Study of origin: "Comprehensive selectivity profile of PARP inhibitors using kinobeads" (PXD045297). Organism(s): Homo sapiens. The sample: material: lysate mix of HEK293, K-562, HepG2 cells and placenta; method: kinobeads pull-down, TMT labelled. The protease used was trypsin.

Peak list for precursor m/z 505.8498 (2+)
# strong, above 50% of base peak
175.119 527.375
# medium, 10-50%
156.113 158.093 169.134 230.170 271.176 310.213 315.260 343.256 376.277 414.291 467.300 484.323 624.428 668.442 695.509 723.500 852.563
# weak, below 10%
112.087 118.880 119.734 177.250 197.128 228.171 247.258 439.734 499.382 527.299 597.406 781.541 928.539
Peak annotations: 175.119 y1 +R, 484.323 y4 +PVL, 597.406 y5 +L, 668.442 y6 +A, 343.256 b1 +(tmt)-L, 414.291 b2 +A, 527.375 b3 +L, 624.428 b4 +P, 723.500 b5 +V, 158.093 y1-NH3, 271.176 y2-NH3, 467.300 y4-NH3, 315.260 a1, 499.382 a3, 169.134 PV-CO internal, 197.128 PV internal, 310.213 LPV internal, 112.087 imm. R-NH3, 230.170 cleaved tag
Possible sequences:
#1 (tmt)-LALPVLR	very high
Molecular formula: C45[13C]4H88N11[15N]O10 | Theoretical neutral mass: 1009.6851 Da | Mass error: -0.0 ppm | Intensity explained: 83% | Cleavages seen: 6 of 6 | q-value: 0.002 | Measured neutral mass: 1009.685 Da | Residues the ladder does not order: none